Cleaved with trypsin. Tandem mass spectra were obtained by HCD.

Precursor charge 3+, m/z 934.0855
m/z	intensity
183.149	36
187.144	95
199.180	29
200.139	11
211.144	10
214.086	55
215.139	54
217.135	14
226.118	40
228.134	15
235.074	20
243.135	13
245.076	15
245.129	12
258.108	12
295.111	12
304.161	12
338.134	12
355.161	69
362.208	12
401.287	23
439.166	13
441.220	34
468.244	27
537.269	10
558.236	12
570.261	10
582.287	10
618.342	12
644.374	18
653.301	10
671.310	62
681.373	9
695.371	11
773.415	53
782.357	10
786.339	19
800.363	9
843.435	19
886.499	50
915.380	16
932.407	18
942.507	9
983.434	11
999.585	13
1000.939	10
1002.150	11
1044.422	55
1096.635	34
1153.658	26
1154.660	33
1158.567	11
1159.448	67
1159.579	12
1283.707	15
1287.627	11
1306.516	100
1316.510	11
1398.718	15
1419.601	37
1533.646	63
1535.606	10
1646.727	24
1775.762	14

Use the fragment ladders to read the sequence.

The precursor ion at m/z 934.0855 carries charge 3+, so its neutral mass is 2799.235 Da.

y ions: C-terminus first, starting mass water plus a proton (19.018):
y2 304.161: +285.143 = a gap (could be E + R, or V + W, in either order)
y3 441.220: +137.059 = H
y4 570.261: +129.041 = E
y5 671.310: +101.049 = T
y6 786.339: +115.029 = D
y7 915.380: +129.041 = E
y8 1044.422: +129.042 = E
y9 1159.448: +115.026 = D
y10 1306.516: +147.068 = F
y11 1419.601: +113.085 = L/I
y12 1533.646: +114.045 = N
y13 1646.727: +113.081 = L/I
y14 1775.762: +129.035 = E
Final y -> MH+: 1024.48 = a stretch that the mass alone does not identify

b-ion series, N-terminus onward, starting at 1.007 (a proton):
b2 215.139: +214.132 = a gap (could be L/I + T, in either order)
b3 362.208: +147.069 = F
b(n) 653.301: +291.093 = a stretch that the mass alone does not identify
b(n) 800.363: +147.062 = F

Across the two ladders, b 800.363 to the complement of y 1775.762: 225.12 = a gap (could be P + Q, in either order)

So far the sequence reads <gap 214.132>F<gap 291.093>F<gap 225.12>ELNLFDEEDTEH<gap 285.143>, with masses in place of the unread parts. Leu and Ile weigh the same, so both are written L.

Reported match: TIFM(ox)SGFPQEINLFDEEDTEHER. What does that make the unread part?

Gap 214.132 -> TI (214.132)
Gap 291.093 -> M(ox)SG (291.089)
Gap 225.12 -> PQ (225.111)
Gap 285.143 -> ER (285.144)
The whole peptide comes to 2799.233 Da, against 2799.235 measured.

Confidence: very high, 99%
Assigned peaks: 304.161 [y2], 441.220 [y3], 570.261 [y4], 671.310 [y5], 786.339 [y6], 915.380 [y7], 1044.422 [y8], 1159.448 [y9], 1306.516 [y10], 1419.601 [y11], 1533.646 [y12], 1646.727 [y13], 1775.762 [y14], 1000.939 [y16(2+)], 215.139 [b2], 362.208 [b3], 653.301 [b6], 800.363 [b7], 782.357 [b7-H2O], 187.144 [a2], 200.139 [int IN-CO], 217.135 [int FP-CO], 226.118 [int PQ], 228.134 [int IN], 235.074 [int M(ox)S], 243.135 [int EI], 245.076 [int DE], 245.129 [int FP], 258.108 [int QE], 295.111 [int FM(ox)], 355.161 [int PQE], 439.166 [int FM(ox)SG], 468.244 [int PQEI], 582.287 [int PQEIN], 695.371 [int PQEINL]
Further peaks fit a co-eluting peptide: LIGATSHYVTDELDEGPIIEQDIIR, 3+, precursor 933.15. Ions: 401.287 [y3], 644.374 [y5], 773.415 [y6], 843.435 [b8], 886.499 [y7], 942.507 [b9], 999.585 [y8], 1096.635 [y9], 1153.658 [y10], 1287.627 [b12]